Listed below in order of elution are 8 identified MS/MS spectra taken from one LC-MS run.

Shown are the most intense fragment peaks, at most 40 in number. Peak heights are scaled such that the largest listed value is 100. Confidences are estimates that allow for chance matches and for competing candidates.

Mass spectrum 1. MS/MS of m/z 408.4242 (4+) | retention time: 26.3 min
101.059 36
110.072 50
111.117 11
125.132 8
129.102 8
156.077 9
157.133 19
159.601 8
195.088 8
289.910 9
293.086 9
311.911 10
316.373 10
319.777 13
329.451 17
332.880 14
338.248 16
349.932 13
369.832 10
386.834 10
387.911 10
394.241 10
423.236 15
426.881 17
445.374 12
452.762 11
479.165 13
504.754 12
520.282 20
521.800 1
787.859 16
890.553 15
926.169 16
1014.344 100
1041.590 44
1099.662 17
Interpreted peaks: 423.236 = y4, 479.165 = b8²⁺, 319.777 = b8³⁺, 1014.344 = b9 +G, 110.072 = imm H
Sequence: [Gln->pyro-Glu]-QGHC[Carbamidomethyl]C[Carbamidomethyl]HGHGPPPGHL [90%]
Formula: C68H95N25O19S2 | Calculated mass: 1629.6677 Da | Protein match: Histidine-rich glycoprotein (HRG, P04196) | Residues the ladder does not order: Q1-H8, P12-L15

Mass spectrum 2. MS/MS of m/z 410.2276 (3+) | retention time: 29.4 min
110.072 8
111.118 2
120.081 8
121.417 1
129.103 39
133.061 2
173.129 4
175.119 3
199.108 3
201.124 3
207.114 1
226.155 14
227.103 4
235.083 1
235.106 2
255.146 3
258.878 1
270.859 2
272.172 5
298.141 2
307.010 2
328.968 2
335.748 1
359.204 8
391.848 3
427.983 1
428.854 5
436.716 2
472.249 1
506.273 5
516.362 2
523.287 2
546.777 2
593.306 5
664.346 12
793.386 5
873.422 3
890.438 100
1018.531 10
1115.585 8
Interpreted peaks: 175.119 = y1 +R, 272.172 = y2 +P, 359.204 = y3 +S, 506.273 = y4 +F, 593.306 = y5 +S, 664.346 = y6 +A, 793.386 = y7 +E, 890.438 = y8 +P, 1018.531 = y9 +K, 1115.585 = y10 +P, 255.146 = y2-NH3, 436.716 = y8-H2O²⁺, 199.108 = int(PE-CO), 226.155 = int(PK), 227.103 = int(PE), 298.141 = int(PEA), 523.287 = int(PKPEA), 120.081 = imm F
Sequence: IPKPEASFSPR [99%]
Formula: C56H89N15O16 | Calculated mass: 1227.6612 Da | Protein match: Inter-alpha-trypsin inhibitor heavy chain H4 (ITIH4, Q14624) | Residues the ladder does not order: none

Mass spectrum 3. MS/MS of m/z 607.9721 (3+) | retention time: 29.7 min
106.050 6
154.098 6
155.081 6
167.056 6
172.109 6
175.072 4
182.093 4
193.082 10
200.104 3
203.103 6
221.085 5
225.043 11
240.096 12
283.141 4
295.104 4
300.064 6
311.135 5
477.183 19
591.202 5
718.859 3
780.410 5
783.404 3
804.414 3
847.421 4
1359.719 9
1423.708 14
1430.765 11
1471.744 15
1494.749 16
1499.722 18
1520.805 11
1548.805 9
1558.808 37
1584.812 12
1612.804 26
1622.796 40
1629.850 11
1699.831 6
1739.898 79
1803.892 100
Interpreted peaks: 106.050 = y1 +S, 193.082 = y2 +S, 1423.708 = y13, 1494.749 = y14 +A, 783.404 = y15²⁺ +A, 1622.796 = y16 +G, 847.421 = y17²⁺ +A, 200.104 = b2 +QA, 1629.850 = b16, 175.072 = y2-H2O, 1359.719 = y13-CH4SO, 1558.808 = y16-CH4SO, 182.093 = b2-H2O, 240.096 = b3-NH3, 311.135 = b4-NH3, 1499.722 = b15-NH3, 1612.804 = b16-NH3, 1699.831 = b17-NH3, 172.109 = a2
Sequence: QAGAAGSRM[Oxidation]NFRPGVLSS [85%]
Formula: C75H124N26O25S | Calculated mass: 1820.8952 Da | Protein match: Inter-alpha-trypsin inhibitor heavy chain H4 (ITIH4, Q14624) | Residues the ladder does not order: G6-L16

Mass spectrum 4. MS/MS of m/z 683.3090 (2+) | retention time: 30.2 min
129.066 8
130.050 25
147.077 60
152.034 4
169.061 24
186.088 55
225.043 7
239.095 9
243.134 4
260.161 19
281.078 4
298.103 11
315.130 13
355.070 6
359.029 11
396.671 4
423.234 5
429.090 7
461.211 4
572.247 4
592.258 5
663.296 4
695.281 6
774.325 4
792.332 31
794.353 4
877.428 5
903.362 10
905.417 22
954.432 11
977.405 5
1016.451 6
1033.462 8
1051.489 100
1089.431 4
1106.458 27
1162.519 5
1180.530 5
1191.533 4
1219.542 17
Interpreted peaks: 147.077 = y1 +Q, 260.161 = y2 +L, 954.432 = y8, 1051.489 = y9 +P, 1180.530 = y10 +E, 186.088 = b2 +GQ, 315.130 = b3 +E, 1106.458 = b10, 1219.542 = b11 +L, 129.066 = y1-H2O, 130.050 = y1-NH3, 243.134 = y2-NH3, 1162.519 = y10-H2O, 169.061 = b2-NH3, 298.103 = b3-NH3, 1089.431 = b10-NH3, 461.211 = int(PPEH), 592.258 = int(PPEHM), 663.296 = int(PPEHMA), 695.281 = int(PEHMAE)
Sequence: GQEPPEHMAELQ [99%]
Formula: C57H88N16O21S | Calculated mass: 1364.6031 Da | Protein match: Sulfhydryl oxidase 1 (QSOX1, O00391) | Residues the ladder does not order: G1-Q2, P5-E10

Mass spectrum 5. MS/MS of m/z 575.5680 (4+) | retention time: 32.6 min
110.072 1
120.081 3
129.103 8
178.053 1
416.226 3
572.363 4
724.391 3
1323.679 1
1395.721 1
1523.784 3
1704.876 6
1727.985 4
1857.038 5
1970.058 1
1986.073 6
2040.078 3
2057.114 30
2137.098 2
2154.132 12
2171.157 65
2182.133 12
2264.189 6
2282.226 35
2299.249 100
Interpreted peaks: 572.363 = y4, 1727.985 = y15, 1857.038 = y16 +E, 1986.073 = y17 +E, 2057.114 = y18 +A, 2171.157 = y19 +N, 724.391 = y19³⁺, 2040.078 = y18-NH3, 2154.132 = y19-NH3, 2299.249 = precursor
Sequence: KNAEELKARISASAEELRQR [90%]
Formula: C95H167N33O33 | Calculated mass: 2298.2404 Da | Protein match: Apolipoprotein A-IV (APOA4, P06727) | Residues the ladder does not order: L6-E16, L17-R20

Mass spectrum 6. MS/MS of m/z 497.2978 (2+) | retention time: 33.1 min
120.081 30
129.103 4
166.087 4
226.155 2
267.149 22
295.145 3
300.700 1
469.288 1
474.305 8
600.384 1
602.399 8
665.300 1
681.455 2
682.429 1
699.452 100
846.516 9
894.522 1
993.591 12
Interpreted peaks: 474.305 = y4, 602.399 = y5 +K, 699.452 = y6 +P, 846.516 = y7 +F, 295.145 = b2 +FF, 682.429 = y6-NH3, 267.149 = a2, 993.591 = precursor, 226.155 = int(PK), 469.288 = int(PKSR), 120.081 = imm F
Sequence: FFPKSRIV [95%]
Formula: C49H76N12O10 | Calculated mass: 992.5807 Da | Protein match: Clusterin (CLU, P10909) | Residues the ladder does not order: S5-V8

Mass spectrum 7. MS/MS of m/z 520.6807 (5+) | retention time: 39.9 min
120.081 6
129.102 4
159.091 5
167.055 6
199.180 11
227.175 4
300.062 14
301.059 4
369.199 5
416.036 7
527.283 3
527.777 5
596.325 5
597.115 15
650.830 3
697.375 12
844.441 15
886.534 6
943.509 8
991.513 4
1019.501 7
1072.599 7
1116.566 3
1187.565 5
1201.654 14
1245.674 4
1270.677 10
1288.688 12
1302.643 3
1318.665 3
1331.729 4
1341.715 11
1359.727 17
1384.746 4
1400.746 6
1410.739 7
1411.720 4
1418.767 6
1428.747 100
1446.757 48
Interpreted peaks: 369.199 = y3 +HGR, 596.325 = y5 +NI, 697.375 = y6 +T, 844.441 = y7 +F, 943.509 = y8 +V, 227.175 = b2 +II, 1245.674 = b12, 527.283 = y9-H2O²⁺, 527.777 = y9-NH3²⁺, 199.180 = a2, 120.081 = imm F, 159.091 = imm W
Sequence: IIGGQKAKMGNFPWQVFTNIHGR [90%]
Formula: C119H183N35O29S | Calculated mass: 2598.3642 Da | Protein match: Complement C1r subcomponent (C1R, P00736) | Residues the ladder does not order: G3-F12, P13-Q15, N19-I20, H21-R23

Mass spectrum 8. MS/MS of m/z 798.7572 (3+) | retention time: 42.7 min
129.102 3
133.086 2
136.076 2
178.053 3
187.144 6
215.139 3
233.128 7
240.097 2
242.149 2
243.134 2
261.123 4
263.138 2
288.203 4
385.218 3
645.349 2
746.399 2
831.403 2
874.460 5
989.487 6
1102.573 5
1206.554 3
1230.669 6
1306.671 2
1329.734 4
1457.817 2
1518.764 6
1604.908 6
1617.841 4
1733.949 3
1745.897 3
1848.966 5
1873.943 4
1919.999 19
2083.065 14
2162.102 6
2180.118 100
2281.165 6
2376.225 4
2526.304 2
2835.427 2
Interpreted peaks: 288.203 = y2 +LR, 645.349 = y5 +VEE, 746.399 = y6 +T, 874.460 = y7 +Q, 989.487 = y8 +D, 1102.573 = y9 +I, 1230.669 = y10 +K, 1329.734 = y11 +V, 1457.817 = y12 +K, 1604.908 = y13 +F, 1733.949 = y14 +E, 1919.999 = y16 +AD, 2083.065 = y17 +Y, 2180.118 = y18 +P, 2281.165 = y19 +T, 215.139 = b2 +LT, 1848.966 = b16, 2162.102 = y18-H2O, 187.144 = a2, 233.128 = int(PY-CO), 243.134 = int(EL), 261.123 = int(PY), 136.076 = imm Y
Sequence: LTPYADEFKVKIDQTVEELR [99%]
Formula: C108H172N26O35 | Calculated mass: 2393.2478 Da | Protein match: Apolipoprotein A-IV (APOA4, P06727) | Residues the ladder does not order: A5-D6, L19-R20

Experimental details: Taxonomy: Homo sapiens. Experimental condition: material: serum. The analysis was done without digesting the sample with a protease. The mass spectrometer was Q Exactive.